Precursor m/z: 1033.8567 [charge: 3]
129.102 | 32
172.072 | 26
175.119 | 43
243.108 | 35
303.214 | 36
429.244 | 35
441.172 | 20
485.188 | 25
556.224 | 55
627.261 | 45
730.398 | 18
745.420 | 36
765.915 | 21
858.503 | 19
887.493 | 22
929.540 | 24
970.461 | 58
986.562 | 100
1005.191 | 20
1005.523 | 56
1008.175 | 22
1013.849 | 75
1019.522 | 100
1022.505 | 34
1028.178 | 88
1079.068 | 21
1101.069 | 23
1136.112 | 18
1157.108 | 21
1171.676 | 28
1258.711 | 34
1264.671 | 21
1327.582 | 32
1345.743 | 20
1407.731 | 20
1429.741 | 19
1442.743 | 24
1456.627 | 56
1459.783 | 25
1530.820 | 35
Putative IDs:
#1 (+43.01)-QAQQERDELADEIANSSGKGALALEEKR, probability 99%
Modified residues: carbamylation on the N-terminus
Chemical formula: C126H211N41O50
Calculated mass: 3098.5228 Da
Mass error: +8.2 ppm
Matched intensity: 49%
Bonds covered: 16 of 27
Protein: Myosin-9 (MYH9, P35579)
Location: 1698-1725
Organism: Homo sapiens
Residues the ladder does not order: Q3-D7, E8-D11, G18-K19, A23-E26
Fragment annotation: 172.072 [b1], 175.119 [y1], 243.108 [b2], 303.214 [y2], 730.398 [y14²⁺], 745.420 [y6], 765.915 [y15²⁺], 858.503 [y7], 929.540 [y8], 986.562 [y9], 1028.178 [precursor-NH3³⁺], 1101.069 [y21²⁺], 1171.676 [y11], 1258.711 [y12], 1327.582 [b11], 1345.743 [y13], 1456.627 [b12], 1459.783 [y14], 1530.820 [y15]

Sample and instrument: Sample species: Homo sapiens. The sample: clinical group: histologically normal; time: adult; material: natural killer cells; extract: basic reversed-phase peptide fractionation; method: basic reversed-phase fractionation, LTQ Orbitrap Elite; fraction: 22. The protein sample was treated with trypsin for digestion. Fragmentation: HCD.